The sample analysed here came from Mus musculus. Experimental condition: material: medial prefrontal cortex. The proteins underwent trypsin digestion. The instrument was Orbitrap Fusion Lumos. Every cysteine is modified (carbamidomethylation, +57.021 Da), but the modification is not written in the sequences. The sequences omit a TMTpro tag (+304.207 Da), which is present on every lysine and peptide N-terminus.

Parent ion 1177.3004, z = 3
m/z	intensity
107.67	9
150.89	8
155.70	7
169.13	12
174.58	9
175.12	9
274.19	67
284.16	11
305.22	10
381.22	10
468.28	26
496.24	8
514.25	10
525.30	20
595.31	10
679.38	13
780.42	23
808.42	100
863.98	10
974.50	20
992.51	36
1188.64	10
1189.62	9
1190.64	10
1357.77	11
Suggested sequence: YGPGEPSPVSETVVTPEAAPEKNPVDVR (prob. 0.90)
Theoretical neutral mass: 3528.8597 Da; Precursor error: +5.6 ppm; Share of listed intensity explained: 75%; Neutral mass: 3528.879 Da; Order not fixed by the main ion series: P3-G4, P6-S7, P8-V9, S10-A19, P20-D26
Identified fragments: 808.42 is b5; 274.19 is y2; 992.51 is b7; 468.28 is b1; 525.30 is b2; 974.50 is b7-H2O; 679.38 is b4; 1357.77 is y9; 284.16 is int SPV; 514.25 is int PVSET; 305.22 is intact tag; 381.22 is int PSPV; 1188.64 is b9; 175.12 is y1